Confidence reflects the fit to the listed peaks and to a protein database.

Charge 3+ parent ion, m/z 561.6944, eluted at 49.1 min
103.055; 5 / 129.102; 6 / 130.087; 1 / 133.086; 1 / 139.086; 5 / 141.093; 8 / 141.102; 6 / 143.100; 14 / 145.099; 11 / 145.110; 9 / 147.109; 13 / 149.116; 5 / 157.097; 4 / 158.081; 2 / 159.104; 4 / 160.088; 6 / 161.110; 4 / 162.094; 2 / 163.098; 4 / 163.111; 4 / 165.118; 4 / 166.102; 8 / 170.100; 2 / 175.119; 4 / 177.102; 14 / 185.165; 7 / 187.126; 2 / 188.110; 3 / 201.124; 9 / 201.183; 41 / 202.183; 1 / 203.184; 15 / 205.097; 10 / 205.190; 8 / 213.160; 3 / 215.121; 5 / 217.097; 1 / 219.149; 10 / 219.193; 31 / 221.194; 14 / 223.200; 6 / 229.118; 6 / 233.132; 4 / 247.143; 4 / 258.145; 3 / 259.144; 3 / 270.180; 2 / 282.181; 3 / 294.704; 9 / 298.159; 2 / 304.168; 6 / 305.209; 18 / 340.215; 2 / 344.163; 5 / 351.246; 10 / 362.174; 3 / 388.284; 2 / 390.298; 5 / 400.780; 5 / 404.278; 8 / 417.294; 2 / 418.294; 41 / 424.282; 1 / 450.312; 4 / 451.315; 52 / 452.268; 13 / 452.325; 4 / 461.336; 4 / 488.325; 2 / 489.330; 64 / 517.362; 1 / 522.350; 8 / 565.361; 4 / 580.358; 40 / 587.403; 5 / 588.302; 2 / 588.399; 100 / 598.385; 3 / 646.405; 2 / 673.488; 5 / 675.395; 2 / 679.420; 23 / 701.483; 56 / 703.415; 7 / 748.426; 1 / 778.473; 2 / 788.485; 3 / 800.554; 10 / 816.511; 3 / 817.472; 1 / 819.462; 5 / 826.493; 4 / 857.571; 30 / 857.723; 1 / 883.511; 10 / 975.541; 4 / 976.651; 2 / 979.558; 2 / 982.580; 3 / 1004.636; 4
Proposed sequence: [iTRAQ8plex]-LAVLVGFVEK[iTRAQ8plex] 0.99
Calculated monoisotopic mass: 1682.0592 Da
Mass error: +1.3 ppm
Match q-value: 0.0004
Protein match: Glutamine-dependent NAD(+) synthetase (nadE, B0JMM9)
Protein positions: 77-86
Species: Microcystis aeruginosa
Labelled peaks: 588.399 b3; 489.330 b2; 701.483 b4; 451.315 y1; 418.294 b1; 580.358 y2; 857.571 b6; 679.420 y3; 305.209 intact tag; 177.102 int(GF-28); 800.554 b5; 219.149 int(FV-28); 205.097 int(GF); 883.511 y5; 201.124 int(VE-28); 185.165 int(VL-28); 129.102 int(VG-28); 229.118 int(VE); 390.298 a1; 673.488 a4; 1004.636 b7; 247.143 int(FV); 157.097 int(VG); 826.493 y4; 461.336 a2; 982.580 y6; 213.160 int(VL); 270.180 int(LVG); 340.215 y3^2

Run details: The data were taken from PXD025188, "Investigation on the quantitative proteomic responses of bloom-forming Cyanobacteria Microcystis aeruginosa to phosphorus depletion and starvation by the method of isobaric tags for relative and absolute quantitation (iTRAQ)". The sample is from Microcystis aeruginosa. Sample conditions: strain: FACHB-905; material: cells; medium: BG-11 with varied phosphorus; time: 7 days; mixed conditions: phosphorus 5.4 mg/L (2 replicates), 0.054 mg/L (3 replicates), 0 mg/L (3 replicates); fraction: SCX fraction 5. The proteins had been digested by trypsin. Spectra were recorded on Q Exactive HF using HCD fragmentation.